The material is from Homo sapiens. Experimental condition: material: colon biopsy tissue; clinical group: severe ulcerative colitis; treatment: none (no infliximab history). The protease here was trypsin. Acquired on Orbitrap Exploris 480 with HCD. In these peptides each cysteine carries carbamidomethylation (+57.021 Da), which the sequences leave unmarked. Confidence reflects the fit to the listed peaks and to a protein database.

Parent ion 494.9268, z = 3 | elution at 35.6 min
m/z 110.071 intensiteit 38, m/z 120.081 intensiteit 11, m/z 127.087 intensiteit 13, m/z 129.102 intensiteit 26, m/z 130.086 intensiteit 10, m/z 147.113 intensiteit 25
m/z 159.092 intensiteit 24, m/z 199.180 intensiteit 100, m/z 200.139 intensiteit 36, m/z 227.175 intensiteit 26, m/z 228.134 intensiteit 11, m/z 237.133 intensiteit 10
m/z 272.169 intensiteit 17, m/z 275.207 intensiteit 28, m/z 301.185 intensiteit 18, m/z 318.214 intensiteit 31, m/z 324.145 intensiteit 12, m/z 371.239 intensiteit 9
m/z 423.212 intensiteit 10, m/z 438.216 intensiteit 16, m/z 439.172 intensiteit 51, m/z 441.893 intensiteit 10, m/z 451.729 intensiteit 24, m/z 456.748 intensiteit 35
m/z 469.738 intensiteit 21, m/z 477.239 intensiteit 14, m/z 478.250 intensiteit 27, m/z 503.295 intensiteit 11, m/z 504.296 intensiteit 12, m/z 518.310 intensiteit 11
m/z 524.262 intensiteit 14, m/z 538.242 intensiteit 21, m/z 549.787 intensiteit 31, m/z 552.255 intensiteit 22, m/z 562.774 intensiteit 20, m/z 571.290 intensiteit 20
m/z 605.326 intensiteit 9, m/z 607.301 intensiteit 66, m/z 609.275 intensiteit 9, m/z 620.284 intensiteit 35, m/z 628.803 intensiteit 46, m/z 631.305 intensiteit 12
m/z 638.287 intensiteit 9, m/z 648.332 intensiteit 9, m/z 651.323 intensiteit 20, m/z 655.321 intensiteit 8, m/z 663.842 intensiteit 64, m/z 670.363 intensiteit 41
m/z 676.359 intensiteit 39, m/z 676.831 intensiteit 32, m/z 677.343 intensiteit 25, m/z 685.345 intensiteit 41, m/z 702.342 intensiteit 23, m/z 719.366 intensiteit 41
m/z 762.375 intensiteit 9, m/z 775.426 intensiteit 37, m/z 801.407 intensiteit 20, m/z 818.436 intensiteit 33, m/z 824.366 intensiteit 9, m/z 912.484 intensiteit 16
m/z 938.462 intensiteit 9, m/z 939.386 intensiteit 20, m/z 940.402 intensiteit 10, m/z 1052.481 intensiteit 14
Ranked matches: unknown
Neutral mass: 1481.759 Da